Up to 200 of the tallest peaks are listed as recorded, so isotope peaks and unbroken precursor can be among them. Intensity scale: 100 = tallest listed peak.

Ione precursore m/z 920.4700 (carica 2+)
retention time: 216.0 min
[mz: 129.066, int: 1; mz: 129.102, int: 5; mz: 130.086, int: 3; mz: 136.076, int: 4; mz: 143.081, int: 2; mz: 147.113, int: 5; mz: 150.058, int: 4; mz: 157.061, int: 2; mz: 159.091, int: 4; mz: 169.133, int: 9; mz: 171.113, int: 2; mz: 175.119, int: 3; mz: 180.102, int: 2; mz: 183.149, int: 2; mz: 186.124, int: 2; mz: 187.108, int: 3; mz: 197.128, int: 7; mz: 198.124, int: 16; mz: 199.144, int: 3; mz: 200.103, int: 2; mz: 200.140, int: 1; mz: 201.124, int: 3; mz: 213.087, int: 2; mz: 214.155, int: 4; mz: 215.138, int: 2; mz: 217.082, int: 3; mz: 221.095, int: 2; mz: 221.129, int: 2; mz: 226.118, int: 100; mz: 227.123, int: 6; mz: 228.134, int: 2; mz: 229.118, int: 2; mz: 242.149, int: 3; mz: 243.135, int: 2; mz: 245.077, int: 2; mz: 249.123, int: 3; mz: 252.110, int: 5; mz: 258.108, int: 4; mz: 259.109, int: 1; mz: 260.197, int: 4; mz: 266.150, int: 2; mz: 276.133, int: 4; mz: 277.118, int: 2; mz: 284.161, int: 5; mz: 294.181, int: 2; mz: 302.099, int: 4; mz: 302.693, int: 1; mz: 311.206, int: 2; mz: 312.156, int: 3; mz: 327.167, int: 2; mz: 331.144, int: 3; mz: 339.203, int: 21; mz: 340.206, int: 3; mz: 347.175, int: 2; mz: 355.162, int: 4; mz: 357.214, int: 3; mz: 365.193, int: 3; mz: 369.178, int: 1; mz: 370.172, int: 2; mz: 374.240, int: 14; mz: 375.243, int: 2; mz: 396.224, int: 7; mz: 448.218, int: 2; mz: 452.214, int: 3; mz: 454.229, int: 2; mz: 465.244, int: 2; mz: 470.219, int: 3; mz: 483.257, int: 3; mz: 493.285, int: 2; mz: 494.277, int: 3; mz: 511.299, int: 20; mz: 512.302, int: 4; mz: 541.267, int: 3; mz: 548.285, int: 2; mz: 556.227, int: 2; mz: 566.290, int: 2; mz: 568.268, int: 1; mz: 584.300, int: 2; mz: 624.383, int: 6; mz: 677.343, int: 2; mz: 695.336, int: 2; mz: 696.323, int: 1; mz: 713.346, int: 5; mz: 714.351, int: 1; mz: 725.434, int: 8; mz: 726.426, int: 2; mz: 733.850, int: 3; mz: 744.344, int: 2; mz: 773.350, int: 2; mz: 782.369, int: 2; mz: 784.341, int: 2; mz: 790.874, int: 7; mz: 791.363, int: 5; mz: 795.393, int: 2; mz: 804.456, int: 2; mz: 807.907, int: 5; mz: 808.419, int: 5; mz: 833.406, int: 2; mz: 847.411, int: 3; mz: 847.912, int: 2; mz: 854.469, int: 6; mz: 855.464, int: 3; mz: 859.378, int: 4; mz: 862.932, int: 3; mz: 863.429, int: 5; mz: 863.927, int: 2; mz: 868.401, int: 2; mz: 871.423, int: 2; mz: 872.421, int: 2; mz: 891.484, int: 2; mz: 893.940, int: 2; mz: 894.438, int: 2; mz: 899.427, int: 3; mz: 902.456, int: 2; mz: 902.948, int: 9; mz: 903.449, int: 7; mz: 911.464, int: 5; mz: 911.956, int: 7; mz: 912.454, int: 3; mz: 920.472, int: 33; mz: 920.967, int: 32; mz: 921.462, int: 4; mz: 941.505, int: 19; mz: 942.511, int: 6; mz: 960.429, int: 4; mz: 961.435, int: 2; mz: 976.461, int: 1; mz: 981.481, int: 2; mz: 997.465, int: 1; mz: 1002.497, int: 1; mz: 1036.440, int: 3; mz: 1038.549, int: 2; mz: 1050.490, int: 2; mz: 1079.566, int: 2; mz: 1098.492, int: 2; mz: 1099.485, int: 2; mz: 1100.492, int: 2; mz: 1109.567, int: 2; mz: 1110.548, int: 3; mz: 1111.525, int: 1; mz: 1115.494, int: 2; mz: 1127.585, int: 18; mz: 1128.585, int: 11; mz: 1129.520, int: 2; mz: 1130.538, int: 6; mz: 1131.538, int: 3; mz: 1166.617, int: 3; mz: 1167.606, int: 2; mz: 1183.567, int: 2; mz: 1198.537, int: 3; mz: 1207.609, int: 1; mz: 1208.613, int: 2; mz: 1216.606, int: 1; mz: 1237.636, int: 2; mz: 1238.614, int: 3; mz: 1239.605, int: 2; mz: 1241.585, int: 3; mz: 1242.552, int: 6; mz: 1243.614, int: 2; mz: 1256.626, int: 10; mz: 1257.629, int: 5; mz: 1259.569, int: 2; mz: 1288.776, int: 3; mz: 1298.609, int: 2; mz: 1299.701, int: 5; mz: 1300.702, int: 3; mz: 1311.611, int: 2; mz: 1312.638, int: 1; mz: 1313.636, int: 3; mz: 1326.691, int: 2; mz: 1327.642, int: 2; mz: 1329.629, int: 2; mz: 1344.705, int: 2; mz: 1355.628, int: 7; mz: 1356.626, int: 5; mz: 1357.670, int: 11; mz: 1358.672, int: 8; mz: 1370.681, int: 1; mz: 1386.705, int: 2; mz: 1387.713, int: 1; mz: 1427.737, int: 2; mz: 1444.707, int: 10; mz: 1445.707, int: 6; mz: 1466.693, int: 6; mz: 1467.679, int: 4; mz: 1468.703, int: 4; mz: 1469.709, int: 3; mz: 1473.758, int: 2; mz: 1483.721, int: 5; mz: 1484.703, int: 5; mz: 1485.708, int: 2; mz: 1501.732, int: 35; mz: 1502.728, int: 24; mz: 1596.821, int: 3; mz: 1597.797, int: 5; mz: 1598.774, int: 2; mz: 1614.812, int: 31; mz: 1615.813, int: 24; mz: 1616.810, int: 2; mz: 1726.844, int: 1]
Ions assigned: 147.113 (y1 +K) | 260.197 (y2 +L) | 374.240 (y3 +N) | 511.299 (y4 +H) | 624.383 (y5 +L) | 725.434 (y6 +T) | 854.469 (y7 +E) | 941.505 (y8 +S) | 1127.585 (y9 +W) | 1256.626 (y10 +E) | 1357.670 (y11 +T) | 1444.707 (y12 +S) | 1501.732 (y13 +G) | 1614.812 (y14 +I) | 807.907 (y14++) | 226.118 (b2 +PQ) | 339.203 (b3 +I) | 396.224 (b4 +G) | 483.257 (b5 +S) | 584.300 (b6 +T) | 713.346 (b7 +E) | 899.427 (b8 +W) | 1115.494 (b10 +SE) | 1329.629 (b12 +TL) | 1466.693 (b13 +H) | 733.850 (b13++) | 790.874 (b14++ +N) | 847.411 (b15++ +L) | 129.102 (y1-H2O) | 130.086 (y1-NH3) | 357.214 (y3-NH3) | 493.285 (y4-H2O) | 494.277 (y4-NH3) | 1109.567 (y9-H2O) | 1110.548 (y9-NH3) | 1238.614 (y10-H2O) | 1483.721 (y13-H2O) | 1484.703 (y13-NH3) | 1597.797 (y14-NH3) | 862.932 (y15-H2O++) | 863.429 (y15-NH3++) | 465.244 (b5-H2O) | 566.290 (b6-H2O) | 695.336 (b7-H2O) | 696.323 (b7-NH3) | 1198.537 (b11-H2O) | 1311.611 (b12-H2O) | 198.124 (a2) | 311.206 (a3) | 911.464 (p-H2O++) | 911.956 (p-NH3++) | 171.113 (internal-IG) | 197.128 (internal-TL-H2O) | 200.140 (internal-NL-CO) | 214.155 (internal-QI-CO) | 215.138 (internal-TL) | 217.082 (internal-SE) | 228.134 (internal-NL) | 242.149 (internal-QI) | 252.110 (internal-HN) | 365.193 (internal-LHN) | 159.091 (immonium W) | 227.123 (b2 isotope) | 340.206 (b3 isotope) | 375.243 (y3 isotope) | 512.302 (y4 isotope) | 714.351 (b7 isotope) | 847.912 (b15++ isotope) | 863.927 (y15-NH3++ isotope) | 912.454 (p-NH3++ isotope) | 942.511 (y8 isotope) | 1128.585 (y9 isotope) | 1257.629 (y10 isotope) | 1358.672 (y11 isotope) | 1445.707 (y12 isotope) | 1485.708 (y13-NH3 isotope) | 1502.728 (y13 isotope) | 1615.813 (y14 isotope) | 1616.810 (y14 2nd isotope)
Likeliest peptide: PQIGSTEWSETLHNLK - 99%
Formula: C81H126N22O27; Calculated monoisotopic mass: 1838.9163 Da; Matched intensity: 62%; Bond coverage: 14 of 15; Source protein: S-methyl-5'-thioadenosine phosphorylase (MTAP, Q13126); Residues: 256-271; Taxon: Homo sapiens; Precursor neutral mass: 1838.925 Da; Order not fixed by the main ion series: P1-Q2

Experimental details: organism=Homo sapiens. Conditions of this sample: strain: OVISE; material: cultured cells; genotype: ARID1A mutant with tet-inducible wild-type ARID1A; treatment: vehicle (DMSO); time: 96 h; medium: RPMI 1640 with 10% fetal calf serum. Fragmentation: HCD.